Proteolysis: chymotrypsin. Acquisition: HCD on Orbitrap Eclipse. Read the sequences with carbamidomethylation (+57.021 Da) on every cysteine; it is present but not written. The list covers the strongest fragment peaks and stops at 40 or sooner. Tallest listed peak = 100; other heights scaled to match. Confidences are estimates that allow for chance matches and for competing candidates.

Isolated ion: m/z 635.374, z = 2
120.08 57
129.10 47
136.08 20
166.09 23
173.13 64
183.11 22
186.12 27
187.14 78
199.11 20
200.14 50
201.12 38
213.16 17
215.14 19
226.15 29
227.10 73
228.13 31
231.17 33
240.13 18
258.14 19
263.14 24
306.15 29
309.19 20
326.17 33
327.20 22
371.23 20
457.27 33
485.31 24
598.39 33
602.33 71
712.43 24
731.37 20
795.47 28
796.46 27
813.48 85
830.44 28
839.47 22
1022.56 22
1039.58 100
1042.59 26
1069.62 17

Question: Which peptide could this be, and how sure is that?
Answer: SLGKVINTPEVL
Confidence: very likely
Close rivals: SLGKIVNTPEVI - long shot

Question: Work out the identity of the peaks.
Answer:
- a2, 173.13
- b2-H2O, 183.11
- int. GK, 186.12
- int. TP, 199.11
- b2, 201.12
- y2-H2O, 213.16
- int. PE, 227.10
- y2, 231.17
- b3-H2O, 240.13
- b3, 258.14
- int. PEV, 326.17
- y4, 457.27
- b5, 485.31
- b6, 598.39
- b7, 712.43
- b8-H2O, 795.47
- b8-NH3, 796.46
- b8, 813.48
- b10-NH3, 1022.56
- b10, 1039.58
- y10, 1069.62
Further peaks fit a co-eluting peptide: QVVLVEPKTAW (2+), giving b2 228.13, b3 327.20, y5 602.33, y6 731.37, y7 830.44, y9 1042.59